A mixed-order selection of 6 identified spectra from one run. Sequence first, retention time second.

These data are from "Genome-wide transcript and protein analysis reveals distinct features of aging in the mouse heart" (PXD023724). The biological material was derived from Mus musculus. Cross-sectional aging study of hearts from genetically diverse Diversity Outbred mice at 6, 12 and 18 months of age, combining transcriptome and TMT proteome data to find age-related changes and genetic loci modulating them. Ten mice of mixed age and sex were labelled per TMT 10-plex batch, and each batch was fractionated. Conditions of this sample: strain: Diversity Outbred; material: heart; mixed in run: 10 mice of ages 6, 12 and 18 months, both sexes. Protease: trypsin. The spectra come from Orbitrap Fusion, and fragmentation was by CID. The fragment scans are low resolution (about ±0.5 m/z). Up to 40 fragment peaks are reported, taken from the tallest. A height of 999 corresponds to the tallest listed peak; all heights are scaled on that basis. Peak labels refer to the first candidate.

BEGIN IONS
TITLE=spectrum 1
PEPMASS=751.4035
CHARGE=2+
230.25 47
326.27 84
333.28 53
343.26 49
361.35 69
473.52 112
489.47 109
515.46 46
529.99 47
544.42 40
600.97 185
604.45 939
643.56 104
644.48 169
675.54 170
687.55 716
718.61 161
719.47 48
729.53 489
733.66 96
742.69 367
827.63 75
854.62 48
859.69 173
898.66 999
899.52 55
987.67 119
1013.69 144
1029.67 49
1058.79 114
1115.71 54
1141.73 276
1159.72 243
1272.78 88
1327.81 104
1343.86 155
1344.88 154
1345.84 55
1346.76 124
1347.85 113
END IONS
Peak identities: 343.26 -> y(3); 515.46 -> y(5); 643.56 -> y(6); 827.63 -> y(8); 898.66 -> y(9); 1013.69 -> y(10); 1141.73 -> y(11); 361.35 -> b(1); 489.47 -> b(2); 604.45 -> b(3); 675.54 -> b(4); 859.69 -> b(6); 987.67 -> b(7); 1058.79 -> b(8); 1159.72 -> b(9); 1327.81 -> b(11); 326.27 -> y(3)-NH3; 729.53 -> b(5)-NH3; 333.28 -> a(1); 718.61 -> a(5); 742.69 -> prec-H2O++; 899.52 -> y(9) 13C
Matches:
1) [+229.1629]-MQDAAIQATPAR (near certain, 99%)
RT (min): 36.2

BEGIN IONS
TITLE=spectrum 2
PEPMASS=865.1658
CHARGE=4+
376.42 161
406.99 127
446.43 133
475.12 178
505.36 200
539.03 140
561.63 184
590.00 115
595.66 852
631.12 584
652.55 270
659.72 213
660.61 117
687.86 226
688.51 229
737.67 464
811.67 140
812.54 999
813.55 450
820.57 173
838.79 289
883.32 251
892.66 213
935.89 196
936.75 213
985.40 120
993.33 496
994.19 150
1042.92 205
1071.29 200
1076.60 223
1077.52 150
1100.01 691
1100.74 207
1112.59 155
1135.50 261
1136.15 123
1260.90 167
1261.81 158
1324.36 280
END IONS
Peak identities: 376.42 -> y(1); 505.36 -> y(2); 652.55 -> y(3); 812.54 -> y(4); 406.99 -> y(4)++; 561.63 -> y(7)++; 590.00 -> y(8)++; 935.89 -> y(15)++; 993.33 -> y(16)++; 1042.92 -> y(17)++; 1071.29 -> y(18)++; 1135.50 -> y(20)++; 820.57 -> b(5); 446.43 -> b(6)++; 1076.60 -> b(8); 539.03 -> b(8)++; 595.66 -> b(9)++; 1260.90 -> b(10); 631.12 -> b(10)++; 737.67 -> b(13)++; 838.79 -> b(15)++; 813.55 -> y(4) 13C; 1077.52 -> b(8) 13C; 1261.81 -> b(10) 13C
Matches:
1) [+229.1629]-STELC[+57.0215]AGQLAGGVDSC[+57.0215]QGDSGGPLVC[+57.0215]FEK[+229.1629] (near certain, 99%)
RT (min): 118.5

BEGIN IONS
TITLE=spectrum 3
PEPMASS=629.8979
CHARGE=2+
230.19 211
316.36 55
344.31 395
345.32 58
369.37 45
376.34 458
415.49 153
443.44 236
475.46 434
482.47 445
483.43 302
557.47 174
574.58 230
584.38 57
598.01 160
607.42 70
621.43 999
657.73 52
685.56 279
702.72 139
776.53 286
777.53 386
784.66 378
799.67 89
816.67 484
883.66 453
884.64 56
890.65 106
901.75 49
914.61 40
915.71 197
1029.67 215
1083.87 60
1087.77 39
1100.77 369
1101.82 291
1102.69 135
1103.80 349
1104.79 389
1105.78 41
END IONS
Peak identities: 376.34 -> y(1); 475.46 -> y(2); 574.58 -> y(3); 702.72 -> y(4); 816.67 -> y(5); 915.71 -> y(6); 344.31 -> b(1); 443.44 -> b(2); 557.47 -> b(3); 685.56 -> b(4); 784.66 -> b(5); 883.66 -> b(6); 799.67 -> y(5)-NH3; 316.36 -> a(1); 415.49 -> a(2); 884.64 -> b(6) 13C
Matches:
1) [+229.1629]-NVNQVVK[+229.1629] (near certain, 99%)
RT (min): 31.5

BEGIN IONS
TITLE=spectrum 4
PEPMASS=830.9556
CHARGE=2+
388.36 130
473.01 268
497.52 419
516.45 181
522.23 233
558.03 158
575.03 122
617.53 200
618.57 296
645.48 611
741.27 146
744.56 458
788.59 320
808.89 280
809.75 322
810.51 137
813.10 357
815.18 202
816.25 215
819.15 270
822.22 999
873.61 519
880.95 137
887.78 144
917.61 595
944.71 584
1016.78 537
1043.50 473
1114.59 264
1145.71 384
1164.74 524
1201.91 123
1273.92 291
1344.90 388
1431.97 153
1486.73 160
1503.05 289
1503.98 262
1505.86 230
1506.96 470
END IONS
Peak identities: 618.57 -> y(6); 788.59 -> y(8); 917.61 -> y(9); 1016.78 -> y(10); 1145.71 -> y(11); 1273.92 -> y(12); 1344.90 -> y(13); 388.36 -> b(2); 516.45 -> b(3); 645.48 -> b(4); 744.56 -> b(5); 873.61 -> b(6); 944.71 -> b(7); 1114.59 -> b(9); 1201.91 -> b(10); 617.53 -> a(4); 822.22 -> prec-H2O++
Matches:
1) [+229.1629]-SAQEVEAVASLATR (near certain, 99%)
RT (min): 89.5

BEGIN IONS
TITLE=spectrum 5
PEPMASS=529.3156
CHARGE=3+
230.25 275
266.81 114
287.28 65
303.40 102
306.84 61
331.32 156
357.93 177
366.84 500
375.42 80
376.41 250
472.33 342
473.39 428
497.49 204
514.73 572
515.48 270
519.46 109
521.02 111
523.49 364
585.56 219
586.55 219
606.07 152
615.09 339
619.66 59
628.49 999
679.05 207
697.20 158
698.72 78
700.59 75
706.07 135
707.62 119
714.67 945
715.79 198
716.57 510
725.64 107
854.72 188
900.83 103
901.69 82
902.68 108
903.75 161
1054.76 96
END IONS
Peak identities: 376.41 -> y(1); 266.81 -> y(2)++; 366.84 -> y(4)++; 628.49 -> y(9)++; 331.32 -> b(1); 306.84 -> b(4)++; 725.64 -> b(5); 854.72 -> b(6); 1054.76 -> b(8); 606.07 -> b(9)++; 619.66 -> y(9)-H2O++; 497.49 -> b(3)-H2O; 707.62 -> b(5)-H2O; 303.40 -> a(1); 523.49 -> prec-H2O+++
Matches:
1) [+229.1629]-TPSPIEAERK[+229.1629] (near certain, 99%)
RT (min): 27.2

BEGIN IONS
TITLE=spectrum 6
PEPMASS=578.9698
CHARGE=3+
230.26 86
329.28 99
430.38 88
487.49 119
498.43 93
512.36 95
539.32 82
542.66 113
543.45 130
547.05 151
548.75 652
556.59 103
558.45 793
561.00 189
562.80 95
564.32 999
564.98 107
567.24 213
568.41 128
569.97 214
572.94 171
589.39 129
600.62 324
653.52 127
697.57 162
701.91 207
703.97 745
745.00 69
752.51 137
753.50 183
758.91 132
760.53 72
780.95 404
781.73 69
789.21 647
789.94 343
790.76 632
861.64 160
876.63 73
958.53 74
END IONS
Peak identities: 558.45 -> y(6); 653.52 -> y(12)++; 703.97 -> y(13)++; 329.28 -> b(1); 430.38 -> b(2); 487.49 -> b(3); 600.62 -> b(4); 760.53 -> b(5); 861.64 -> b(6); 589.39 -> b(8)++; 701.91 -> b(11)++; 752.51 -> b(12)++; 780.95 -> b(13)++; 958.53 -> y(9)-NH3
Matches:
1) [+229.1629]-VTGLC[+57.0215]TC[+57.0215]RPGATGR (near certain, 99%)
RT (min): 26.0